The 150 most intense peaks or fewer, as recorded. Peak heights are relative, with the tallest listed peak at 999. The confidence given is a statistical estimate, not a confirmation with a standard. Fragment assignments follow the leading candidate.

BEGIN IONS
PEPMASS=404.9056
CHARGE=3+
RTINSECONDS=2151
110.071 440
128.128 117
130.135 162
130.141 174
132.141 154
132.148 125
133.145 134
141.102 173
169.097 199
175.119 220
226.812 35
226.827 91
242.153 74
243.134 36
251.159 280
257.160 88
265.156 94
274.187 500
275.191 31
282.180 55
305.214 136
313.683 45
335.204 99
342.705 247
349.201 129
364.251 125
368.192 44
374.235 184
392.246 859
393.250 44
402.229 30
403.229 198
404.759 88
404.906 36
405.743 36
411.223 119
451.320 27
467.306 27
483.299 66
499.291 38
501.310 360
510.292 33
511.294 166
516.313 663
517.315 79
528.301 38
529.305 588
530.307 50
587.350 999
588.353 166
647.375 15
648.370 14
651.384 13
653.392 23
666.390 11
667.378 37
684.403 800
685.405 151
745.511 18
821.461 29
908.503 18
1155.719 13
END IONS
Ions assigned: y1 +R 175.12 | y2 +V 274.19 | y3 +E 403.23 | y4 +I 516.31 | y5 +A 587.35 | y6 +P 684.40 | y6(2+) 342.71 | y7 +H 821.46 | b1 +(tmtpro)-S 392.25 | b2 +H 529.31 | b2(2+) 265.16 | b3(2+) +P 313.68 | b4(2+) +A 349.20 | y2-17 257.16 | y4-17 499.29 | y6-18 666.39 | y6-17 667.38 | y7-18(2+) 402.23 | b2-18 511.29 | a1 364.25 | a2 501.31 | precursor(3+) 404.91 | internal PA-28 141.10 | internal PA 169.10 | internal IE 243.13 | internal PAI 282.18 | internal PAIE 411.22 | internal PAIEV 510.29 | H immonium 110.07 | tag ion 305.21 | reporter 128.13 | reporter 130.14 | reporter 130.14 | reporter 132.14 | reporter 132.15 | reporter 133.15 | y2 iso1 275.19 | b1 iso1 393.25 | y4 iso1 517.32 | b2 iso1 530.31 | y5 iso1 588.35 | y6 iso1 685.41
Proposed peptide: (tmtpro)-SHPAIEVR
Confidence: 0.99
Modified residues: a TMTpro tag on the N-terminus
Calculated mass: 1211.6947 Da
Error: +0.2 ppm
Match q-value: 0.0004
Protein: Protease heat shock protein (htpx, Q6MJH9)
Protein positions: 253-260
Observed mass: 1211.695 Da

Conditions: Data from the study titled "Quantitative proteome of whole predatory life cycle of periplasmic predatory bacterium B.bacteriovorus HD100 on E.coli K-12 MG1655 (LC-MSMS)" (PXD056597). Taxonomy: Bdellovibrio bacteriovorus HD100. Sample conditions: strain: HD100 and K-12 MG1655; material: cell pellet; genotype: wild type; medium: Ca/HEPES buffer. For digestion, trypsin was used. For these measurements the instrument was Orbitrap Fusion Lumos.